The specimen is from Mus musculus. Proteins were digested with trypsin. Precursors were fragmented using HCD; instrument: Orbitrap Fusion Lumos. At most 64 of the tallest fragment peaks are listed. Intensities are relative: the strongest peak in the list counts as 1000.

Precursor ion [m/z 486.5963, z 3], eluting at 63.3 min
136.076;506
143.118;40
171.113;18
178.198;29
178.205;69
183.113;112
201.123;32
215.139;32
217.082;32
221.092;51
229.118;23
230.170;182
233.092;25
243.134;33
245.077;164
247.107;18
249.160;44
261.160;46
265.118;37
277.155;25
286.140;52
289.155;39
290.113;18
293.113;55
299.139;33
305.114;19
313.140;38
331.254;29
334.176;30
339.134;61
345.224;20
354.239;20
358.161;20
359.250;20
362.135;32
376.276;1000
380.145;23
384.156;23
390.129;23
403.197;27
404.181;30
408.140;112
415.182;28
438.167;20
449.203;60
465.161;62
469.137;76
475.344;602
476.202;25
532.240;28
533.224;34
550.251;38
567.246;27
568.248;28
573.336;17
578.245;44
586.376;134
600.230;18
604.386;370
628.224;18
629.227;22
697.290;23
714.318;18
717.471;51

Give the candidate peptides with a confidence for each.
YGIDEYLEVK[TMT6plex]
Match confidence: very high

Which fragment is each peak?
376.276 y1 | 475.344 y2 | 136.076 Imm-Y | 604.386 y3 | 230.170 cleaved tag | 245.077 int. DE | 586.376 y3-H2O | 408.140 int. DEY | 449.203 b4 | 293.113 int. EY | 286.140 int. GID | 221.092 b2 | 717.471 y4 | 578.245 b5 | 249.160 int. YL-CO | 143.118 int. GI-CO | 550.251 a5 | 265.118 int. EY-CO | 243.134 int. LE | 217.082 int. DE-CO | 215.139 int. LE-CO | 201.123 int. ID-CO | 334.176 b3 | 415.182 int. GIDE | 277.155 int. YL | 390.129 int. DEY-H2O | 229.118 int. ID | 359.250 y1-NH3 | 358.161 int. IDE | 171.113 int. GI